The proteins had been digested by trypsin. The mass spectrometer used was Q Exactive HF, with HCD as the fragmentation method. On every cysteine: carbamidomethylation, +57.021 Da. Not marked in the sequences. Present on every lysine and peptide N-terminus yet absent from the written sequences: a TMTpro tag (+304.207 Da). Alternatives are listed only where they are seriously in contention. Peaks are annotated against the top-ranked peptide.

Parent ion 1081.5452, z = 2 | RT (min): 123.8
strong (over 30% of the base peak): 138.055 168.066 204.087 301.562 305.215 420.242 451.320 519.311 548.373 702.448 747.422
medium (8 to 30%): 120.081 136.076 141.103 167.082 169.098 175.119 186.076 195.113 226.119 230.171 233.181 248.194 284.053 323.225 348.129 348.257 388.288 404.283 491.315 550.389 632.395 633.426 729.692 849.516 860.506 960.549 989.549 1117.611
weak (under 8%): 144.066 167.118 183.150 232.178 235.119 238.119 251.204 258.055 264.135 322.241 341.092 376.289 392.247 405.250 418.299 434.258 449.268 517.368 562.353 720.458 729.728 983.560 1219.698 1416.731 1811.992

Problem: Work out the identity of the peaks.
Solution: 451.320 [y1 +K], 550.389 [y2 +V], 420.242 [b1 +D], 519.311 [b2 +V], 632.395 [b3 +L], 747.422 [b4 +D], 860.506 [b5 +I], 989.549 [b6 +E], 1117.611 [b7 +Q], 633.426 [y3-98], 392.247 [a1], 491.315 [a2], 120.081 [imm. F], 305.215 [tag ion]

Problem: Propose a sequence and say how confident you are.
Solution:
1) DVLDIEQFS[Phospho]T[Phospho]VK, 0.90

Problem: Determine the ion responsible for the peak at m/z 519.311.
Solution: m/z 519.311, ion b2, the first 2 residues (DV), charge 1+.